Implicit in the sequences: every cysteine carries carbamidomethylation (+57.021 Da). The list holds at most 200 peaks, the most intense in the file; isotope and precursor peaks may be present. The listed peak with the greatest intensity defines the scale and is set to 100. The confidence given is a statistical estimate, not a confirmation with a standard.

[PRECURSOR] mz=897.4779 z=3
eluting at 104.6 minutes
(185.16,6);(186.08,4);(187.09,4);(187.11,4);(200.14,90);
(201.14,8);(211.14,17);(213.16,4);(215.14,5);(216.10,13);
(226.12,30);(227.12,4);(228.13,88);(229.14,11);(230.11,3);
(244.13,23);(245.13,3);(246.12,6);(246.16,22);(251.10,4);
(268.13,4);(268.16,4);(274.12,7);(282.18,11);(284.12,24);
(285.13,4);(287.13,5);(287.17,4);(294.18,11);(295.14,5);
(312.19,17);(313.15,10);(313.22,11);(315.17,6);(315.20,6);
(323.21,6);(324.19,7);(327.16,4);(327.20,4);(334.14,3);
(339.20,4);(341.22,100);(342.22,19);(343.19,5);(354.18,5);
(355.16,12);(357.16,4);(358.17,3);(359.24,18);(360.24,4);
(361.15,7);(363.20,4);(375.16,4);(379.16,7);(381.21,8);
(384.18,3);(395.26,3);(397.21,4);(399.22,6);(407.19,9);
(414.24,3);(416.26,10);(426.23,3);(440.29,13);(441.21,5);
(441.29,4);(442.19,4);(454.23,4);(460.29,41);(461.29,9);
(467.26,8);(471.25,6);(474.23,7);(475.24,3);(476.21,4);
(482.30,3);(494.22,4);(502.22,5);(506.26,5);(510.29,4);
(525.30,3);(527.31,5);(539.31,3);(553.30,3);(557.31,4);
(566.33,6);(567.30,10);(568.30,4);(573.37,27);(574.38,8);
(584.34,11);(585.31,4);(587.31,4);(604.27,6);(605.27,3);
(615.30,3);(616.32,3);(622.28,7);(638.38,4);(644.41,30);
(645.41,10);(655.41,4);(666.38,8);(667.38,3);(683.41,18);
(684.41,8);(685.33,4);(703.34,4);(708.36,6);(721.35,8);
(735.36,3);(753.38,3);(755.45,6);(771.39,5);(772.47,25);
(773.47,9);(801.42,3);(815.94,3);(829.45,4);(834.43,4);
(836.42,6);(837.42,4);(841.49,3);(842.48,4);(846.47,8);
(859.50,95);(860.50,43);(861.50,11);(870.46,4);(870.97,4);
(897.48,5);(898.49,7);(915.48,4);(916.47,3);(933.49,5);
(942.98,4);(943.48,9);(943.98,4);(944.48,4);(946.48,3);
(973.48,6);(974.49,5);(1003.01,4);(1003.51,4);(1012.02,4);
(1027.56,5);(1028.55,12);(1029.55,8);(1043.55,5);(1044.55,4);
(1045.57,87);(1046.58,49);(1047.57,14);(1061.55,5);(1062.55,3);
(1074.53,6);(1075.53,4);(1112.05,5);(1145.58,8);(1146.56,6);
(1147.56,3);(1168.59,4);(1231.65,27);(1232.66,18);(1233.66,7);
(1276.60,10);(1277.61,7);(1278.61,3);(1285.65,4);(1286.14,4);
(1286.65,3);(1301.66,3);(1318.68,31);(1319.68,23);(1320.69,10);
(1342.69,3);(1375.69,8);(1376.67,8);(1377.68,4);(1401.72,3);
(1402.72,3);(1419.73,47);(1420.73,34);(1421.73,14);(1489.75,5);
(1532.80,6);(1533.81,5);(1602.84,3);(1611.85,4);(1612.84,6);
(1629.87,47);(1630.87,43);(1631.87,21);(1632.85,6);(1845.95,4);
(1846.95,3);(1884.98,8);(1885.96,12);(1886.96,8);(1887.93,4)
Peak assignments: y2 +AR (246.16); y3 +L (359.24); y4 +T (460.29); y5 +L (573.37); y6 +A (644.41); y7 +Q (772.47); y8 +S (859.50); y9 +W (1045.57); y10 +W (1231.65); y11 +S (1318.68); y12 +T (1419.73); y14 +PI (1629.87); b2 +NL (228.13); b3 +I (341.22); b4 +V (440.29); b5 +S (527.31); b6 +G (584.34); b7 +V (683.41); b8 +Y (846.47); b9 +S (933.49); b10 +Q (1061.55); y8-18 (841.49); y8-17 (842.48); y9-18 (1027.56); y9-17 (1028.55); y11-17 (1301.66); y12-18 (1401.72); y14-18 (1611.85); y14-17 (1612.84); y15-18^2+ (870.46); b3-18 (323.21); b5-17 (510.29); b6-18 (566.33); b7-17 (666.38); b8-17 (829.45); b10-18 (1043.55); a2 (200.14); a3 (313.22); a7 (655.41); prec^3+ (897.48); IV-28 internal (185.16); VS internal (187.11); PI internal (211.14); IV internal (213.16); IT internal (215.14); SQ internal (216.10); QP internal (226.12); SW-28 internal (246.12); YS internal (251.10); SW internal (274.12); SQA internal (287.13); PIT-18 internal (294.18); SQP-18 internal (295.14); PIT internal (312.19); SQP internal (313.15); QPI internal (339.20); TSW-18 internal (357.16); TSW internal (375.16); PITS internal (399.22); SGVY internal (407.19); QALT internal (414.24); SQPI internal (426.23); YSQP internal (476.21); a2 M+1 (201.14); QP internal M+1 (227.12); b2 M+1 (229.14); b3 M+1 (342.22); y3 M+1 (360.24); b4 M+1 (441.29); y4 M+1 (461.29); y5 M+1 (574.38); y6 M+1 (645.41); b7-17 M+1 (667.38); b7 M+1 (684.41); y7 M+1 (773.47); y8 M+1 (860.50); y8 M+2 (861.50); y15-18^2+ M+1 (870.97); y9-17 M+1 (1029.55); b10-18 M+1 (1044.55); y9 M+1 (1046.58); y9 M+2 (1047.57); b10 M+1 (1062.55); y10 M+1 (1232.66); y10 M+2 (1233.66); y11 M+1 (1319.68); y11 M+2 (1320.69); y12-18 M+1 (1402.72); y12 M+1 (1420.73); y12 M+2 (1421.73); y14 M+1 (1630.87); y14 M+2 (1631.87)
Proposed sequence: NLIVSGVYSQPITSWWSQALTLAR
Assignment confidence: 99%
Molecular formula: C124H192N32O35
Theoretical neutral mass: 2689.4228 Da
Share of listed intensity explained: 72%
Backbone bonds with an ion: 20 of 23
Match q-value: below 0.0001
Source protein: Putative Vitamin B12 transporter BtuB (NITMOv2_1830, A0A0K2GBC1)
Taxon: Nitrospira moscoviensis
Residues the ladder does not order: N1-L2, P11-I12, A23-R24
Looks chimeric with: ATAASPADAFLAYLAEHPADLLVMATHQYEGLAR [z=4] - b3 (244.13); b4 (315.17); y4 (416.26); y6 (708.36); y7 (836.42); y8 (973.48); y9 (1074.53); y11 (1276.60)

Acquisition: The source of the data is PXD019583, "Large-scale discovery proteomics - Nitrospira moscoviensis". Sampled organism(s): Nitrospira moscoviensis. The sample: run type: fraction series; strain: M-1; genome: NZ_CP011801.1; material: cells; medium: NOB mineral salts medium with nitrite; setting: membrane bioreactor, steady state; extract: soluble protein fraction, high pH reversed-phase fractionated; fraction: high pH fraction 8. Proteins were digested with trypsin. The experiment used Q Exactive as its mass spectrometer.